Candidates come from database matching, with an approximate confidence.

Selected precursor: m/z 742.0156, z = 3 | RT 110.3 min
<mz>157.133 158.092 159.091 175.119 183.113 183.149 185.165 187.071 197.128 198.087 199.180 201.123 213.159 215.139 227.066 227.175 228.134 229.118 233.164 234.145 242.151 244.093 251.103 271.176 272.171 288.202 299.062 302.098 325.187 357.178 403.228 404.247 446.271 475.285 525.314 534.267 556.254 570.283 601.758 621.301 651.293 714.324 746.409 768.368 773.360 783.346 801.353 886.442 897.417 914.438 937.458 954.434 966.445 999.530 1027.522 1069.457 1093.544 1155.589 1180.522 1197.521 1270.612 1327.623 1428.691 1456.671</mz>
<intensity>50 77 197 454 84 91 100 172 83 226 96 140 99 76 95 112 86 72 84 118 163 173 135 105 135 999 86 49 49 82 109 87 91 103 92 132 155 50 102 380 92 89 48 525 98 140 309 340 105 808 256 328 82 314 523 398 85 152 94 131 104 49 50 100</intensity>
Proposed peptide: C[Pyro-carbamidomethyl]SVIRDSLLQDGEFSMDLR [0.70]
Assigned peaks: 158.092: y(1)-NH3, 175.119: y(1), 183.113: int(SL-H2O), 185.165: int(VI-CO), 187.071: int(GE), 199.180: int(LL-CO), 201.123: int(SL), 213.159: int(VI), 227.175: int(LL), 229.118: int(DL), 242.151: int(LQ), 244.093: int(QD), 271.176: y(2)-NH3, 288.202: y(2), 302.098: int(DGE), 357.178: int(LQD), 403.228: y(3), 534.267: y(4), 621.301: y(5), 714.324: b(6), 768.368: y(6), 773.360: a(7), 783.346: b(7)-H2O, 801.353: b(7), 886.442: a(8), 897.417: y(7), 914.438: b(8), 954.434: y(8), 999.530: a(9), 1027.522: b(9), 1069.457: y(9), 1155.589: b(10), 1197.521: y(10), 1270.612: b(11), 1327.623: b(12), 1456.671: b(13)

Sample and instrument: Organism of origin: Homo sapiens. The sample: strain: VM-CUB-1; material: cultured cells; genotype: HDAC5 overexpression (lentiviral); health: urothelial carcinoma; medium: DMEM GlutaMAX with 10% fetal calf serum. Protein digestion was performed with trypsin. MS2 spectra: HCD, acquired on Q Exactive.